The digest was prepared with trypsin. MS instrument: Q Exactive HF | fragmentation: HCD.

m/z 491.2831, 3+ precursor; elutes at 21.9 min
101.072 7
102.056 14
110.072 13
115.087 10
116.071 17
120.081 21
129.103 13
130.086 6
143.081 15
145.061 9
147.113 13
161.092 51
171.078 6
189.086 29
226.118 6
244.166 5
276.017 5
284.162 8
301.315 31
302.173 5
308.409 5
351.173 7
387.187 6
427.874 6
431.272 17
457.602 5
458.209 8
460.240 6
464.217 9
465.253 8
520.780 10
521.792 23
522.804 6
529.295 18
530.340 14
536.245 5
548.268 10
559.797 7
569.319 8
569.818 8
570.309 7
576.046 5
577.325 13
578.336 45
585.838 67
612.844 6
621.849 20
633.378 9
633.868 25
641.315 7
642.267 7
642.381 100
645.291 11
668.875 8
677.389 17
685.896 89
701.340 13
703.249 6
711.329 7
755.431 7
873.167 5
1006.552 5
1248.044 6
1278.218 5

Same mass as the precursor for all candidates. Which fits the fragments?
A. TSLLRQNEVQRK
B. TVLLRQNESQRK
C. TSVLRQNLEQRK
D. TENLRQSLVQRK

Select A (TSLLRQNEVQRK).

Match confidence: 99%
Peaks accounted for: {"y10(2+)": 642.381, "y11(2+)": 685.896, "y9(2+)": 585.838, "a2": 161.092, "b2": 189.086, "y10-NH3(2+)": 633.868, "y8(2+)": 529.295, "y3": 431.272, "y11-NH3(2+)": 677.389, "imm. E": 102.056, "y4": 530.340, "y1": 147.113, "y1-H2O": 129.103, "y9-NH3(2+)": 577.325, "y8-NH3(2+)": 520.780, "y10-H2O(2+)": 633.378, "b3-H2O": 284.162, "imm. Q": 101.072, "b2-H2O": 171.078, "y1-NH3": 130.086, "y11(3+)": 457.602, "b3": 302.173}